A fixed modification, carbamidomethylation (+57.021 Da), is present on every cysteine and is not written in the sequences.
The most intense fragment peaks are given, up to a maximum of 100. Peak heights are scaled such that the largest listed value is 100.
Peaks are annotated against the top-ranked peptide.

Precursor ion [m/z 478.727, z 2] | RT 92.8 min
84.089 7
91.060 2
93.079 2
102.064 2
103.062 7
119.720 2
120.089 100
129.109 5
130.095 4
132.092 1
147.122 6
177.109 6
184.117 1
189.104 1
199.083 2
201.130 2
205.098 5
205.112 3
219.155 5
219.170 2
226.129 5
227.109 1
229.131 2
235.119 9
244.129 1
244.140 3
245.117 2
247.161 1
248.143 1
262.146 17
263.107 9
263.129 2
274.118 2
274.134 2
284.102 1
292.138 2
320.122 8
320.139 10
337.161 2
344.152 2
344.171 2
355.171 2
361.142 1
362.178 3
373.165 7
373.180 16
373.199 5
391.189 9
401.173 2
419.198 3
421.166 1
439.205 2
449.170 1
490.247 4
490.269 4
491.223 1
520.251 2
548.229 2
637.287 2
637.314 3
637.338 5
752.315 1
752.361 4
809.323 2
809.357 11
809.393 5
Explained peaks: 391.189 = y3+ +EDK, 490.247 = y4+ +V, 637.314 = y5+ +F, 752.361 = y6+ +D, 809.357 = y7+ +G, 205.098 = b2+ +FG, 320.122 = b3+ +D, 244.129 = y2-H2O+, 245.117 = y2-NH3+, 373.165 = y3-H2O+
Likeliest peptide: FGDFVEDK
Confidence: very high
Monoisotopic mass: 955.4287 Da
Matched intensity: 16%
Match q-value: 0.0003
Taxon: Helicobacter pylori

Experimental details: Recorded for this sample: organism: Helicobacter pylori. The peptides result from digestion with trypsin.